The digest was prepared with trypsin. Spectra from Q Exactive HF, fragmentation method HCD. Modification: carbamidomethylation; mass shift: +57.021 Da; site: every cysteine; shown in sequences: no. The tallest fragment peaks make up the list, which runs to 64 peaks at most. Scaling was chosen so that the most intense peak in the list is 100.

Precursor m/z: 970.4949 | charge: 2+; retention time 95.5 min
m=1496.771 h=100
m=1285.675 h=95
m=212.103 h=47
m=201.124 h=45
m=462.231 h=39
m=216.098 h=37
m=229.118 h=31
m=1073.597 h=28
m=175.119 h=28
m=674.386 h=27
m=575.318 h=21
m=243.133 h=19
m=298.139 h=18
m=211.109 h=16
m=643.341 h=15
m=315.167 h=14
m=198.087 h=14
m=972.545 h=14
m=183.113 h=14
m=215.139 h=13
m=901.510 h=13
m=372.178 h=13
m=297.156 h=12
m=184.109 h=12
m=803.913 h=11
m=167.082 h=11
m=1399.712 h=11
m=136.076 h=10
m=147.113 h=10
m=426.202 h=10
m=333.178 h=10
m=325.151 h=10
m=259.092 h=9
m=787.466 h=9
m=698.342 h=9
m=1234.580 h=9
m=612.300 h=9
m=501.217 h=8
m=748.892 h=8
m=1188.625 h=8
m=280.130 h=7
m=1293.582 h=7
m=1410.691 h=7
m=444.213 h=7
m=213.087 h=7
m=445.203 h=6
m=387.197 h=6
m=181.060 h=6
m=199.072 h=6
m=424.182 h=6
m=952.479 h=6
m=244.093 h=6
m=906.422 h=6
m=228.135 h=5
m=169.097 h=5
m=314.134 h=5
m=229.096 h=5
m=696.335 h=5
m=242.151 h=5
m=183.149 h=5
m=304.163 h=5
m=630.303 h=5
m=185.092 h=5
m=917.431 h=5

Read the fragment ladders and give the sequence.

The 2+ precursor at m/z 970.4949 corresponds to a neutral mass of 1938.975 Da.

y ladder from the C-terminus, baseline water + proton = 19.018:
y1 175.119: +156.101 = R
y2 304.163: +129.044 = E
y4 462.231: +158.068 = a gap that could be A + S, or G + T
y5 575.318: +113.087 = L/I
y6 674.386: +99.068 = V
y7 787.466: +113.080 = L/I
y8 901.510: +114.044 = N
y9 972.545: +71.035 = A
y10 1073.597: +101.052 = T
y11 1188.625: +115.028 = D
y12 1285.675: +97.050 = P
y13 1399.712: +114.037 = N
y14 1496.771: +97.059 = P
MH+ - last y ion: 443.21 = residues not identified by this step

b series, read from the N-terminus, starting from a proton (1.007):
b2 229.118: +228.111 = a gap that could be D + L/I, or E + V, or M + P
b4 444.213: +215.095 = a gap that could be N + T, or Q + S

Partial sequence: <gap 228.111><gap 215.095>PNPDTANLVL<gap 158.068>ER. Any L could be I.

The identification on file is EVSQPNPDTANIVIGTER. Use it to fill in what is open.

228.111 Da is EV, whose residues add up to 228.111.
215.095 Da is SQ, whose residues add up to 215.091.
158.068 Da is GT, whose residues add up to 158.069.
Total: 1938.965 Da calculated, 1938.975 Da from the precursor.

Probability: 99%
Peak assignments: y1 +R = 175.119, y2 +E = 304.163, y4 +GT = 462.231, y5 +I = 575.318, y6 +V = 674.386, y7 +I = 787.466, y8 +N = 901.510, y9 +A = 972.545, y10 +T = 1073.597, y11 +D = 1188.625, y12 +P = 1285.675, y12^2 = 643.341, y13 +N = 1399.712, y14 +P = 1496.771, y14^2 = 748.892, b2 +EV = 229.118, b4 +SQ = 444.213, y3-H2O = 387.197, y4-NH3 = 445.203, y15-H2O^2 = 803.913, b2-H2O = 211.109, b3-H2O = 298.139, b4-H2O = 426.202, a2 = 201.124, internal PN-CO = 184.109, internal PD-CO = 185.092, internal SQ-H2O = 198.087, internal PN = 212.103, internal PD = 213.087, internal SQ = 216.098, internal NI = 228.135, internal VSQ-H2O = 297.156, internal PDT = 314.134, internal VSQ = 315.167, internal PNPD = 424.182, internal PDTANI = 612.300